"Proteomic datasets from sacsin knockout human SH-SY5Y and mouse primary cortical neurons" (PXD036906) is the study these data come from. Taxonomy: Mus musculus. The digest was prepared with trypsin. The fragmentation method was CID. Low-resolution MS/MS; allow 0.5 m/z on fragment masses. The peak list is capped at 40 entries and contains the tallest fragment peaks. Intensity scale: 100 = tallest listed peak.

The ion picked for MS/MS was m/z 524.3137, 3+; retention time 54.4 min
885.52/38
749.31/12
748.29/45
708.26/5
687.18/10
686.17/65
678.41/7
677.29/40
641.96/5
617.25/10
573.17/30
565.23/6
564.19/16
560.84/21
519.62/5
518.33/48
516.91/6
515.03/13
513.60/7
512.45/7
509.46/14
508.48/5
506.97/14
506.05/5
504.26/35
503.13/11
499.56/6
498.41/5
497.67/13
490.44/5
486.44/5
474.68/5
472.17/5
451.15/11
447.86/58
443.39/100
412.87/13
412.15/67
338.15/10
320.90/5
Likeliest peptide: (tmt)-AGNTIHAILLYR
Match confidence: almost certain
PTMs: a TMT 6/10/11-plex tag on the N-terminus | Share of listed intensity explained: 81% | Bonds covered: 8 of 11 | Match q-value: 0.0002 | Residues whose order the peaks leave open: A1-N3, Y11-R12
Marked peaks:
ion	m/z
y2	338.15
y3	451.15
y4	564.19
y5	677.29
y6	748.29
y7	885.52
y7^2	443.39
b3	472.17
b4	573.17
b5	686.17
b6^2	412.15
b7^2	447.86
b8^2	504.26
b9^2	560.84
b10^2	617.25
p-18^3	518.33
y4 isotope	565.23
y5 isotope	678.41
b5 isotope	687.18
y6 isotope	749.31